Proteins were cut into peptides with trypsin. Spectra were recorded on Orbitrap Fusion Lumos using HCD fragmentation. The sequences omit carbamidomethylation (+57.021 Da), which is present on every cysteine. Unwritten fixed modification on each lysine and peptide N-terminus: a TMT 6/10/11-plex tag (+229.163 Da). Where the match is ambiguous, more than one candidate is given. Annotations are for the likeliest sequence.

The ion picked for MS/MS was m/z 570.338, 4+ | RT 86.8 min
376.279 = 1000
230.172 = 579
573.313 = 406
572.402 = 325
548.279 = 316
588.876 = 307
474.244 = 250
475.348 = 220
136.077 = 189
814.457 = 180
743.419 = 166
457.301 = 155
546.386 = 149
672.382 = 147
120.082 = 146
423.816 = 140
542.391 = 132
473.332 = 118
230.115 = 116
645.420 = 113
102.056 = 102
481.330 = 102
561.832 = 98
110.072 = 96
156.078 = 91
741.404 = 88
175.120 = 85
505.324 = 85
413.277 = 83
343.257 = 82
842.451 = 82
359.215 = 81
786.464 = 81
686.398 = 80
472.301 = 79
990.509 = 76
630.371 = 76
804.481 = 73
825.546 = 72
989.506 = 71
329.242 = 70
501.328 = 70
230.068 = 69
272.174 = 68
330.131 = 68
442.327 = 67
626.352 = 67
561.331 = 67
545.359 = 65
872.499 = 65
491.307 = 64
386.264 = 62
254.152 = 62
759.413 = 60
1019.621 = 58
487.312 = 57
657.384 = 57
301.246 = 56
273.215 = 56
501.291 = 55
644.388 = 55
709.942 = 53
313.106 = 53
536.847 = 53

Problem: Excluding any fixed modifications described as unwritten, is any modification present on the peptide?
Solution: No, there is none to report.

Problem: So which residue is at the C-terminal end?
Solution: Residue: lysine (K).

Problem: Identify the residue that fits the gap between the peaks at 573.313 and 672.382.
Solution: With a residue mass of 99.068, valine (V) matches the gap of 99.069.

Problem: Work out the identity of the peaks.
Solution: y1 +K 376.279, y3 2+ +LK 423.816, y4 2+ +D 481.330, y5 2+ +Q 545.359, y6 2+ +S 588.876, y7 2+ +L 645.420, y8 2+ +E 709.942, b2 +DE 474.244, b3 +V 573.313, b4 +V 672.382, b5 +S 759.413, b7 +TE 989.506, y5-NH3 2+ 536.847, b5-H2O 741.404, b6-H2O 842.451, a4 644.388, immonium E 102.056, tag ion 230.172, b7 13C 990.509

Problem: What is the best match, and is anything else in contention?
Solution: DEVVSTELSQDLKK
Confidence: confident, 99%

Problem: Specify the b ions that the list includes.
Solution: b2, b3, b4, b5 and b7.

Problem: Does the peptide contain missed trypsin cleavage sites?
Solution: 1, located after K13.

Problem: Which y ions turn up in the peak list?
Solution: y1, y3, y4, y5, y6, y7 and y8.